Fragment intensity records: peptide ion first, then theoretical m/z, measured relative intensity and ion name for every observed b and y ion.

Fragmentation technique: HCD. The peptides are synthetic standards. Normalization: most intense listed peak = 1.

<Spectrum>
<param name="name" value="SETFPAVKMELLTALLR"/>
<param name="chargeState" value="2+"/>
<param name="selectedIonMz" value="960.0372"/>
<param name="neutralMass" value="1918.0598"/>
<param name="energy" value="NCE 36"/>
<masses>175.1190 217.0819 288.2030 318.1296 401.2871 465.1980 472.3242 562.2507 573.3719 594.3627 633.2878 643.8969 686.4559 727.9418 799.5400 801.4760 928.5826 1059.6230 1187.7180 1286.7865 1357.8236 1454.8763 1601.9447</masses>
<heights>0.24 0.76 0.08 0.70 0.06 0.02 0.10 0.02 0.16 0.11 0.03 0.02 0.20 0.30 0.33 0.03 0.48 0.97 0.94 0.31 0.27 1.00 0.03</heights>
<label>"y1" "b2" "y2" "b3" "y3" "b4" "y4" "b5" "y5" "y10++" "b6" "y11++" "y6" "y13++" "y7" "y14++" "y8" "y9" "y10" "y11" "y12" "y13" "y14"</label>
</Spectrum>

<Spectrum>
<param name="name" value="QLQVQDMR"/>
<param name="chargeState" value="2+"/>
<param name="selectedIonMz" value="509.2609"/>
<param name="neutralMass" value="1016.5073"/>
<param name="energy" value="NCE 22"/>
<masses>242.1499 306.1594 388.6896 421.1864 549.2449 648.3134 776.3719</masses>
<heights>0.29 0.57 0.14 0.43 1.00 0.71 0.57</heights>
<label>"b2" "y2" "y6++" "y3" "y4" "y5" "y6"</label>
</Spectrum>

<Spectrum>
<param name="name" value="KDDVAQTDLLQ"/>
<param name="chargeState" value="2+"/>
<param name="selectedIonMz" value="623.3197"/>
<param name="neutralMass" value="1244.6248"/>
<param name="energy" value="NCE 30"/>
<masses>147.0764 244.1292 260.1605 329.1638 359.1561 373.2445 437.2010 458.2245 493.7431 529.2617 589.3192 657.3203 717.3777 758.3679 873.3948 986.4789 1099.5630</masses>
<heights>1.00 0.05 0.33 0.02 0.01 0.02 0.05 0.10 0.02 0.09 0.01 0.11 0.01 0.05 0.30 0.49 0.36</heights>
<label>"y1" "b2" "y2" "b6++" "b3" "y3" "b8++" "b4" "b9++" "b5" "y5" "b6" "y6" "b7" "b8" "b9" "b10"</label>
</Spectrum>

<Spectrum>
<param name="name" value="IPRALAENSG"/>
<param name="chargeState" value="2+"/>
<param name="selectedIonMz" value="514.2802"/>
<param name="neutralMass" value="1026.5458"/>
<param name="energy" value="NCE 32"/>
<masses>163.0713 277.1143 367.2452 438.2823 551.3664 622.4035 751.4461 865.4890 914.4690</masses>
<heights>0.59 0.07 0.06 0.14 0.25 0.46 1.00 0.74 0.22</heights>
<label>"y2" "y3" "b3" "b4" "b5" "b6" "b7" "b8" "y9"</label>
</Spectrum>

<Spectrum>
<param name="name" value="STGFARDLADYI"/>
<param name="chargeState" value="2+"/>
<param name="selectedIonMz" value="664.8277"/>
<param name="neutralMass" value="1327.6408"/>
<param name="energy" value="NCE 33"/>
<masses>132.1019 189.0870 246.1084 295.1652 393.1768 517.7487 620.3151 735.3420 848.4261 865.4414 919.4632 936.4785 1034.4901 1083.5470 1140.5684 1197.5535</masses>
<heights>0.14 0.12 0.02 0.24 0.01 0.03 0.02 0.07 0.08 0.02 0.15 0.08 1.00 0.02 0.12 0.13</heights>
<label>"y1" "b2" "b3" "y2" "b4" "b10++" "b6" "b7" "b8" "y7" "b9" "y8" "b10" "y9" "y10" "b11"</label>
</Spectrum>

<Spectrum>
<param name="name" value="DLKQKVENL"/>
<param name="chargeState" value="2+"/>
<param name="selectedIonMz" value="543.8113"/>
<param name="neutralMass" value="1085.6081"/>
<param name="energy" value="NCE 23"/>
<masses>132.1019 229.1183 246.1448 357.2133 375.1874 421.2425 429.7558 474.2558 478.2640 485.2718 486.2979 602.3508 613.3668 712.4352 730.4094 841.4778 858.5043 955.5208</masses>
<heights>0.02 0.18 0.19 0.04 0.07 0.11 0.58 0.04 0.26 0.08 1.00 0.12 0.07 0.12 0.32 0.26 0.15 0.01</heights>
<label>"y1" "b2" "y2" "b3" "y3" "b7++" "y7++" "y4" "b8++" "b4" "y8++" "y5" "b5" "b6" "y6" "b7" "y7" "b8"</label>
</Spectrum>

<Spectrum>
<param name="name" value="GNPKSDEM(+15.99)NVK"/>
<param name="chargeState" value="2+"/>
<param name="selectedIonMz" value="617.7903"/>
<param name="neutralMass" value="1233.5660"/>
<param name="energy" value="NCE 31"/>
<masses>147.1128 172.0717 246.1812 360.2242 438.1818 483.7317 484.2514 507.2596 532.2581 589.2795 599.2784 636.3021 728.3210 751.3291 838.3611 966.4561 989.3993 1063.5088</masses>
<heights>0.09 0.10 0.03 0.02 0.02 0.06 0.03 0.03 1.00 0.03 0.03 0.05 0.02 0.05 0.39 0.05 0.05 0.13</heights>
<label>"y1" "b2" "y2" "y3" "b8++" "y8++" "b5" "y4" "y9++" "y10++" "b6" "y5" "b7" "y6" "y7" "y8" "b9" "y9"</label>
</Spectrum>

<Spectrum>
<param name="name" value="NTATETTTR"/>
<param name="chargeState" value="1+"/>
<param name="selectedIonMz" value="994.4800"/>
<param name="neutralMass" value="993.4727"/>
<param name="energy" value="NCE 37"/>
<masses>175.1190 216.0979 276.1666 287.1350 377.2143 388.1827 478.2620 517.2253 607.3046 708.3522 779.3893 880.4371</masses>
<heights>1.00 0.85 0.18 0.21 0.10 0.27 0.56 0.10 0.08 0.07 0.09 0.08</heights>
<label>"y1" "b2" "y2" "b3" "y3" "b4" "y4" "b5" "y5" "y6" "y7" "y8"</label>
</Spectrum>

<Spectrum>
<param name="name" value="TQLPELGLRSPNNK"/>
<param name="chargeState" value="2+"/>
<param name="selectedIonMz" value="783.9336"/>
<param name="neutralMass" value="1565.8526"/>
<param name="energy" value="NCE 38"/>
<masses>147.1128 230.1135 261.1557 343.1976 472.2514 499.7907 559.2834 564.3120 612.8384 669.3804 715.3846 739.3985 828.4686 885.4901 998.5742 1127.6167 1224.6696 1337.7535</masses>
<heights>0.03 1.00 0.03 0.06 0.04 0.02 0.03 0.02 0.11 0.02 0.03 0.01 0.02 0.13 0.12 0.06 0.44 0.06</heights>
<label>"y1" "b2" "y2" "b3" "y4" "y9++" "y5" "y10++" "y11++" "y12++" "y6" "b7" "y7" "y8" "y9" "y10" "y11" "y12"</label>
</Spectrum>

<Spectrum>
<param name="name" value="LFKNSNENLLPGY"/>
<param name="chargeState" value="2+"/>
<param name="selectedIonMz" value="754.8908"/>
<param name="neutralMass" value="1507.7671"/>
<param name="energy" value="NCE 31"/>
<masses>182.0812 239.1026 336.1554 449.2395 474.2327 503.2976 833.4152 947.4581 1060.5422 1173.6262</masses>
<heights>0.02 0.05 1.00 0.04 0.02 0.01 0.02 0.03 0.05 0.12</heights>
<label>"y1" "y2" "y3" "y4" "b8++" "b4" "b7" "b8" "b9" "b10"</label>
</Spectrum>

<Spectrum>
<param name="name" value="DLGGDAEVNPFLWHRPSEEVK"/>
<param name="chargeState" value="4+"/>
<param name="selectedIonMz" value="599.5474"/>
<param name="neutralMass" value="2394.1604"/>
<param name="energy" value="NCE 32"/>
<masses>147.1128 229.1183 246.1812 286.1397 343.1612 375.2238 422.7298 458.1881 491.2592 508.9368 529.2253 546.9511 584.2989 640.8409 646.6671 658.2679 688.3512 714.3751 717.3361 757.3363 762.9016 819.9230 844.4523 869.4572 871.3792 933.9785 969.4971 981.5112 1027.0105 1167.5906 1280.6746</masses>
<heights>0.10 0.21 0.14 0.04 0.03 0.02 0.01 0.04 0.05 0.16 0.09 0.02 0.12 0.24 0.01 0.15 0.09 0.12 0.03 0.06 1.00 0.48 0.05 0.30 0.04 0.15 0.05 0.07 0.02 0.07 0.05</heights>
<label>"y1" "b2" "y2" "b3" "b4" "y3" "y7++" "b5" "y8++" "y12+++" "b6" "y13+++" "y9++" "y10++" "y16+++" "b7" "y6" "y11++" "b19+++" "b8" "y12++" "y13++" "y7" "y14++" "b9" "y15++" "y16++" "y8" "y17++" "y9" "y10"</label>
</Spectrum>

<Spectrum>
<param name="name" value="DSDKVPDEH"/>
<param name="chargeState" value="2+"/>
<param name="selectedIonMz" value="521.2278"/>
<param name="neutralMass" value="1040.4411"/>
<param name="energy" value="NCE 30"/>
<masses>156.0768 203.0663 249.1032 285.1194 318.0932 362.6848 400.1463 420.1983 463.7143 497.1991 545.2566 596.2675 642.3093 724.3624 757.3363 839.3893 886.3788</masses>
<heights>0.57 0.05 0.11 0.47 0.04 0.14 0.05 0.14 0.20 1.00 0.59 0.36 0.03 0.08 0.19 0.09 0.15</heights>
<label>"y1" "b2" "y4++" "y2" "b3" "y6++" "y3" "y7++" "y8++" "y4" "b5" "y5" "b6" "y6" "b7" "y7" "b8"</label>
</Spectrum>

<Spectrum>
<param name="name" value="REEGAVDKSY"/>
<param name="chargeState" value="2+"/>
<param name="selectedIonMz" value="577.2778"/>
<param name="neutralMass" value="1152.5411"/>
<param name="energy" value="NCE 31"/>
<masses>182.0812 269.1132 286.1510 321.6639 397.2082 415.1936 443.2249 472.2150 486.7409 512.2351 543.2521 611.3035 642.3206 739.3621 757.3475 868.4047 885.4424 972.4745</masses>
<heights>0.17 0.51 0.03 0.01 0.17 0.08 0.07 0.03 1.00 0.10 0.28 0.01 0.67 0.02 0.87 0.02 0.34 0.01</heights>
<label>"y1" "y2" "b2" "b6++" "y3" "b3" "b8++" "b4" "b9++" "y4" "b5" "y5" "b6" "y7" "b7" "y8" "b8" "b9"</label>
</Spectrum>

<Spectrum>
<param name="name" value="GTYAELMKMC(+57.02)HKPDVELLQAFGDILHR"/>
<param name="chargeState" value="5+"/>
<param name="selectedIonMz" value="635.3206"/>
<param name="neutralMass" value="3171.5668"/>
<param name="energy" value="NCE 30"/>
<masses>156.5926 159.0764 175.1190 269.6766 312.1779 322.1397 327.1901 355.7008 393.1768 425.2619 429.2350 464.7536 504.2841 528.7829 538.3460 574.9773 585.3250 641.8669 653.3729 668.6511 706.3882 710.3944 857.4628 861.9623 927.4730 928.4999 945.9310 1002.4730 1056.5585 1059.0150</masses>
<heights>0.01 0.22 0.19 0.05 0.19 0.03 0.02 0.13 0.04 0.31 0.32 0.18 0.03 0.14 0.24 0.02 0.10 0.02 0.19 0.03 0.05 1.00 0.54 0.10 0.06 0.45 0.10 0.14 0.14 0.05</heights>
<label>"y2++" "b2" "y1" "y4++" "y2" "b3" "y5++" "y6++" "b4" "y3" "y7++" "y8++" "y13+++" "y9++" "y4" "y15+++" "y10++" "y11++" "y5" "b17+++" "y12++" "y6" "y7" "y15++" "y23+++" "y8" "b16++" "b17++" "y9" "b18++"</label>
</Spectrum>